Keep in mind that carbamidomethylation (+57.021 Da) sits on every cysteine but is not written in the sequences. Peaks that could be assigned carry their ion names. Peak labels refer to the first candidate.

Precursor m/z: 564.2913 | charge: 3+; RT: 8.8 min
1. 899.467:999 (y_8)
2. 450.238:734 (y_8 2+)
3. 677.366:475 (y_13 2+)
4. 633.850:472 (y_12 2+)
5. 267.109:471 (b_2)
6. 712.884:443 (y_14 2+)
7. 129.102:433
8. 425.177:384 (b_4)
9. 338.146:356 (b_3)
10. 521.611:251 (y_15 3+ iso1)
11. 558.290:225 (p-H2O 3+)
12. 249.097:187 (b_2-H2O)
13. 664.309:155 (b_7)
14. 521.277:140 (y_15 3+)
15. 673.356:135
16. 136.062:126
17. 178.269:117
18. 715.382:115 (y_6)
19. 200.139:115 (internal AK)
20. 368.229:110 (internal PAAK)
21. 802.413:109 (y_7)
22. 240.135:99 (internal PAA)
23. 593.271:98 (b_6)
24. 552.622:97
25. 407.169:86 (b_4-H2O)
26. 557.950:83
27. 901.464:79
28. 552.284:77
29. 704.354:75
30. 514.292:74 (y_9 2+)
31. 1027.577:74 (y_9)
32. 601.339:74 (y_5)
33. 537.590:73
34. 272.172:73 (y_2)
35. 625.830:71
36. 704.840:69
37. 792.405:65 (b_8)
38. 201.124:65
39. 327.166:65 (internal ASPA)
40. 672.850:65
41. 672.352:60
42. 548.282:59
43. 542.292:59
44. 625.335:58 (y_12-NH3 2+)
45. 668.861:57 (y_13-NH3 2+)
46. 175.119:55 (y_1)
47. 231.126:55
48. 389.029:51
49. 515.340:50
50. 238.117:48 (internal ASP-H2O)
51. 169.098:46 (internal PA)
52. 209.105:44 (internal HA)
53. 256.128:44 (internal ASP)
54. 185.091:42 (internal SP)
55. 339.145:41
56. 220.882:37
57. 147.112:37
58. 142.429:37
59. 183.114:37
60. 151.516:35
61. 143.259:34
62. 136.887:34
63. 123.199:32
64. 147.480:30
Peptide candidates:
1. (+42.01)-SHASPAAKPSNSKNPR: 99%
PTMs: acetylation on the N-terminus
Calculated mass: 1689.8547 Da
Intensity explained: 75%
Organism: Mus musculus
Residues whose order the peaks leave open: P5-A6, S12-N14

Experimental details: Biological source: Mus musculus. Recorded for this sample: material: brain; time: adult; extract: 80S ribosome (monosome) proteins. Digestion was done with trypsin. The instrument in this experiment was Orbitrap Fusion Lumos; ions were fragmented by HCD.